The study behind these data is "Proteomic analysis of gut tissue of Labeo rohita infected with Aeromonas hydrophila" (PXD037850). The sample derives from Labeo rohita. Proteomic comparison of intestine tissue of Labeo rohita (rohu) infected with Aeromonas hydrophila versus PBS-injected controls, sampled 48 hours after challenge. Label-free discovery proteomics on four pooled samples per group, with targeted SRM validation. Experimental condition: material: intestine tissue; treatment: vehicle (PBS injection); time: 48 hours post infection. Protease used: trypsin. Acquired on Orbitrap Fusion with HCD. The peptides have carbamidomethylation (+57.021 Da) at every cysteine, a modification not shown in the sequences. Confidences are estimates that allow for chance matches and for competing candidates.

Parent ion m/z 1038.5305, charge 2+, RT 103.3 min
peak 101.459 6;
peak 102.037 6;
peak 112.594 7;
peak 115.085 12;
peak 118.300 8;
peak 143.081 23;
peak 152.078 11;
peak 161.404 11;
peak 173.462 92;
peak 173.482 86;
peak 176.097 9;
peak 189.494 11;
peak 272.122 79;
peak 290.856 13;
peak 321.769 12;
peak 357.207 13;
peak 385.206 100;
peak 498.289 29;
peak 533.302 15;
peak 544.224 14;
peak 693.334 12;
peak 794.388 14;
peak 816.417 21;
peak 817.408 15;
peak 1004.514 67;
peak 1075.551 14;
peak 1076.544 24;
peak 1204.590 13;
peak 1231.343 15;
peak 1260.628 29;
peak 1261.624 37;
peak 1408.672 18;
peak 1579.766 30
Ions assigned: 533.302 (y4), 693.334 (y5), 794.388 (y6), 1004.514 (y8), 1075.551 (y9), 1260.628 (y12), 143.081 (b1), 272.122 (b2), 385.206 (b3), 498.289 (b4), 816.417 (b7), 115.085 (a1), 357.207 (a3), 1261.624 (y12 M+1)
Sequence: (+43.01)-VELLGNFGGAAPITCSWLK, probability 90%
Modifications: carbamylation on the N-terminus | Calculated monoisotopic mass: 2075.0510 Da | Share of listed intensity explained: 54% | Backbone bonds with an ion: 10 of 18